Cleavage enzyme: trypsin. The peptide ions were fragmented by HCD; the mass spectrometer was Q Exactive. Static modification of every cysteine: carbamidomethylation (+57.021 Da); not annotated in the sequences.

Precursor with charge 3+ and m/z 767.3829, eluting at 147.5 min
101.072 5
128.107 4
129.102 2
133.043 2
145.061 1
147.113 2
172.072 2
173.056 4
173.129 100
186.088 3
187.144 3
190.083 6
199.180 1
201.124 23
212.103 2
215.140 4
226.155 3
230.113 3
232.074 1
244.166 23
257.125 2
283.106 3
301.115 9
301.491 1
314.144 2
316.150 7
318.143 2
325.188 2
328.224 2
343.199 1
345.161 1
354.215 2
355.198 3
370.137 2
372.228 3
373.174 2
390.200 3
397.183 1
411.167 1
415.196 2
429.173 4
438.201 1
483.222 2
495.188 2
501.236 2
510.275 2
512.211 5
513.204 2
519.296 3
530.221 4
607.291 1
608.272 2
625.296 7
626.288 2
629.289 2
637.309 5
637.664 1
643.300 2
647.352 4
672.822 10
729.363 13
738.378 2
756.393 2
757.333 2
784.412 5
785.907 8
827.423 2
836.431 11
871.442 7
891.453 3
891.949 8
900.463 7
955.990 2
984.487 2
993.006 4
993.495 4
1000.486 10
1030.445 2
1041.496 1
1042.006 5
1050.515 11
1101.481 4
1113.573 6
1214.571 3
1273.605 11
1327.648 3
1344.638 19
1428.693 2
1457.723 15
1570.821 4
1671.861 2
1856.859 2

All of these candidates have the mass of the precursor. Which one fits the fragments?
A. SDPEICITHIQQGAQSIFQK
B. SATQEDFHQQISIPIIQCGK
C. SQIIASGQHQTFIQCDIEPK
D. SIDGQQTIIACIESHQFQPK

Answer D: SIDGQQTIIACIESHQFQPK. Matched b and y ions by option: 1 for A, 2 for B, 3 for C and 27 for D.

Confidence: firm, 99%
Assignments: 101.072 imm(Q), 129.102 y1-H2O, 133.043 imm(C(cam)), 145.061 DG-CO internal, 147.113 y1, 173.056 DG internal, 173.129 a2, 186.088 GQ internal, 187.144 TI-CO internal, 201.124 b2, 212.103 QT-H2O internal, 215.140 TI internal, 226.155 y2-H2O, 230.113 QT internal, 232.074 AC internal, 244.166 y2, 257.125 QQ internal, 301.115 DGQ internal, 314.144 GQQ internal, 316.150 b3, 325.188 QTI-H2O internal, 328.224 TII internal, 343.199 QTI internal, 345.161 IAC internal, 354.215 y3-H2O, 355.198 y3-NH3, 372.228 y3, 373.174 b4, 415.196 GQQT internal, 429.173 DGQQ internal, 483.222 b5-H2O, 501.236 b5, 519.296 y4, 629.289 b6, 637.309 y10 2+, 647.352 y5, 672.822 y11 2+, 729.363 y12 2+, 738.378 y19 3+, 784.412 y6, 785.907 y13 2+, 827.423 y14-H2O 2+, 836.431 y14 2+, 871.442 y7, 891.453 y15-H2O 2+, 891.949 y15-NH3 2+, 900.463 y15 2+, 984.487 y17-NH3 2+, 993.006 y17 2+, 1000.486 y8, 1042.006 y18-NH3 2+, 1050.515 y18 2+, 1113.573 y9, 1273.605 y10, 1344.638 y11, 1457.723 y12, 1570.821 y13, 1671.861 y14